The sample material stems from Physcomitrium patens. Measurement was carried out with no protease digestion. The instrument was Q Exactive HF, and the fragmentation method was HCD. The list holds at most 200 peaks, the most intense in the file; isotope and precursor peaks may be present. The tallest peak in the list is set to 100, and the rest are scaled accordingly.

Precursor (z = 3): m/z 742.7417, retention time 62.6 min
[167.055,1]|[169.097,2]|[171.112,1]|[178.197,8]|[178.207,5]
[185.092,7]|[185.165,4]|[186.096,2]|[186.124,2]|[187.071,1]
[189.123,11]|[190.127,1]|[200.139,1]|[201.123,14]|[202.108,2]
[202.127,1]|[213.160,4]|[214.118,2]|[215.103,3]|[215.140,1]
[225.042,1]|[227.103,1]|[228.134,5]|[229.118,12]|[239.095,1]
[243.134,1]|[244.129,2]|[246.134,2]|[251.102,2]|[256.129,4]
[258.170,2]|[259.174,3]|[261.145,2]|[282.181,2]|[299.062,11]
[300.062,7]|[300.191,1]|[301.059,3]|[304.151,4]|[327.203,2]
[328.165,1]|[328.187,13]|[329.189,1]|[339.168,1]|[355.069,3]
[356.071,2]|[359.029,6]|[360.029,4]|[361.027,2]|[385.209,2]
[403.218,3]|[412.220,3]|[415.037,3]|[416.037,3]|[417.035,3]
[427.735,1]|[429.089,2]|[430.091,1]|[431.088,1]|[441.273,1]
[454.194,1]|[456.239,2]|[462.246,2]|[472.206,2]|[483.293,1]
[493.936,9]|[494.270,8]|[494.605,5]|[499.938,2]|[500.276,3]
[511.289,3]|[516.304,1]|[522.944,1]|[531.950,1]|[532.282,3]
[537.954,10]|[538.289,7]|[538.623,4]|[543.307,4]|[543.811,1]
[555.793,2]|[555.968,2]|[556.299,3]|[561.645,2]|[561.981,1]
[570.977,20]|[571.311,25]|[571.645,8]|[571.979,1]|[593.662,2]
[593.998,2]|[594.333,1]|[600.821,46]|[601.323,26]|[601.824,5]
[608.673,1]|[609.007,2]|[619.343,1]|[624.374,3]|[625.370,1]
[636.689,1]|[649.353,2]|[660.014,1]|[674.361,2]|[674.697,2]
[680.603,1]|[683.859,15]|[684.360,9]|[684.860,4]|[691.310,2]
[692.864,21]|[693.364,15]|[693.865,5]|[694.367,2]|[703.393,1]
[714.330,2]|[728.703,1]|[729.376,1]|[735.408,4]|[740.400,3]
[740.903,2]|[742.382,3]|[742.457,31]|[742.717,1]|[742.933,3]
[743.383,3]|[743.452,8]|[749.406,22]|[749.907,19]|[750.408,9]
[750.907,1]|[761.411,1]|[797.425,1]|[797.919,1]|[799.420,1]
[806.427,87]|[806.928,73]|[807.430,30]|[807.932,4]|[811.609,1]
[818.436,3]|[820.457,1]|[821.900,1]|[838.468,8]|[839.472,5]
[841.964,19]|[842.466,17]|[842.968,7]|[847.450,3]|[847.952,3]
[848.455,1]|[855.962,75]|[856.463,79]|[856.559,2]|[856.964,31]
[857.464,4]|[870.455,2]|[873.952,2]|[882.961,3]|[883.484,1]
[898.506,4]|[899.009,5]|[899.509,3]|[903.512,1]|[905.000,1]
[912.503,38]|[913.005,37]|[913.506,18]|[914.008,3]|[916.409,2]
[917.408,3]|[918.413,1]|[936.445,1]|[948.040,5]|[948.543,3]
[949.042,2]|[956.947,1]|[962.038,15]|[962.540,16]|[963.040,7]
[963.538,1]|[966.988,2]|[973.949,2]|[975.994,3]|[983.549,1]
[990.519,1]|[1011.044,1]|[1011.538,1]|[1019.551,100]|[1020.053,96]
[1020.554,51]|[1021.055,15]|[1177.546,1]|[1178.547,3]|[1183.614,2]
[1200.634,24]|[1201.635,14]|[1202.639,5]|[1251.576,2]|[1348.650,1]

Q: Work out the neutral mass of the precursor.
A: By the relation M = (m/z − 1.00728) × 3, M is 2225.203 Da.

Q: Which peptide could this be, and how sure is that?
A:
1) VRSRLSASVEDPSLNVIVDLG (99%)

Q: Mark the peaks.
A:
1019.551,b19++
1020.053,b19++ M+1
806.427,b15++
856.463,b16++ M+1
855.962,b16++
806.928,b15++ M+1
1020.554,b19++ M+2
600.821,b11++
912.503,b17++
913.005,b17++ M+1
856.964,b16++ M+2
807.430,b15++ M+2
601.323,b11++ M+1
1200.634,b11+
749.406,b14++
692.864,b13++
749.907,b14++ M+1
913.506,b17++ M+2
962.540,b18++ M+1
962.038,b18++
693.364,b13++ M+1
683.859,b13-H2O++
1021.055,b19++ M+3
1201.635,b11+ M+1
201.123,int LS
328.187,int IVD
229.118,int VE
189.123,y2+
750.408,b14++ M+2
684.360,b13-H2O++ M+1
963.040,b18++ M+2
185.092,int PS
228.134,int LN
693.865,b13++ M+2
601.824,b11++ M+2
1202.639,b11+ M+2
857.464,b16++ M+3
684.860,b13-H2O++ M+2
543.307,b10++
304.151,y3+
213.160,int VI
807.932,b15++ M+3
185.165,int VI-CO
511.289,int PSLNV
740.400,b14-H2O++
412.220,int PSLN
624.374,int PSLNVI
215.103,int VD
914.008,b17++ M+3
403.218,y4+
847.450,b16-NH3++
847.952,b16-NH3++ M+1
186.124,int NV-CO
385.209,y4-H2O+
1183.614,b11-NH3+
327.203,int LNV
214.118,int NV
740.903,b14-H2O++ M+1
649.353,b12++
694.367,b13++ M+3
186.096,int PS M+1
516.304,y5+
1011.044,b19-NH3++
329.189,int IVD M+1
202.127,int LS M+1
1011.538,b19-NH3++ M+1
797.919,b15-NH3++
200.139,int LN-CO
750.907,b14++ M+3
441.273,int IVDL
848.455,b16-NH3++ M+2
797.425,b15-H2O++
963.538,b18++ M+3
543.811,b10++ M+1
171.112,y2-H2O+
190.127,y2+ M+1

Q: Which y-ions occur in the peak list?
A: y2, y3, y4 and y5.

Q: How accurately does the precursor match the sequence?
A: By calculation the m/z is 742.7411, which means an error of +0.8 ppm.

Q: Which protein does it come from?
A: Uncharacterized protein (LOC112291633, A9U1R6), residues 2 to 22.

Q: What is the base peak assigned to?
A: Peak m/z 1019.551 -> b19++: the first 19 residues (VRSRLSASVEDPSLNVIVD), charge 2+.